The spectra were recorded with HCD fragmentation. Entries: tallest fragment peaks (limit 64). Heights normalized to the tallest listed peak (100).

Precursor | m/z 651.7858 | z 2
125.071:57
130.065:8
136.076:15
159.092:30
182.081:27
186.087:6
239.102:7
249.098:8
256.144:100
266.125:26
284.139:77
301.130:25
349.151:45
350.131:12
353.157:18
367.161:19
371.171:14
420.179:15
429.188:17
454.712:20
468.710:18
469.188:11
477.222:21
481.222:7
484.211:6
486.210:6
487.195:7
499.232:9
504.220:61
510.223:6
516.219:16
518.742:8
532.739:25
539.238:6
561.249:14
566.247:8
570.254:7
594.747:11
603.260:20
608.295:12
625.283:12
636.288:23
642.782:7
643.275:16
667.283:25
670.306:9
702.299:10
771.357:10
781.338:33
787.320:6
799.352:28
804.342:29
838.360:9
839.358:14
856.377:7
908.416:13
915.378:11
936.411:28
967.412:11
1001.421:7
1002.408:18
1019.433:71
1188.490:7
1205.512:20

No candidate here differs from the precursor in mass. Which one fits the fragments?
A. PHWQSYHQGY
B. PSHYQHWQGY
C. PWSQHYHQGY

Option C. Matches (b and y ions) = 13 for A, 9 for B and 19 for C.

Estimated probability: 99%
Fragment matches:
imm. Y	136.076
imm. W	159.092
y1	182.081
internal QG	186.087
y2	239.102
a2	256.144
internal QH	266.125
b2	284.139
internal HY	301.130
y3-H2O	349.151
y3-NH3	350.131
b3-H2O	353.157
y3	367.161
b3	371.171
internal QHY	429.188
b7^2	468.710
b4-H2O	481.222
y4-H2O	486.210
y4-NH3	487.195
b4	499.232
y4	504.220
y8^2	510.223
internal SQHY	516.219
b8^2	532.739
internal WSQH	539.238
b9^2	561.249
internal QHYH	566.247
y9-NH3^2	594.747
y9^2	603.260
a5	608.295
b5	636.288
prec-H2O^2	642.782
prec-NH3^2	643.275
y5	667.283
a6	771.357
b6-H2O	781.338
y6-NH3	787.320
b6	799.352
y6	804.342
a7	908.416
y7-NH3	915.378
b7	936.411
y8-H2O	1001.421
y8-NH3	1002.408
y8	1019.433
y9-NH3	1188.490
y9	1205.512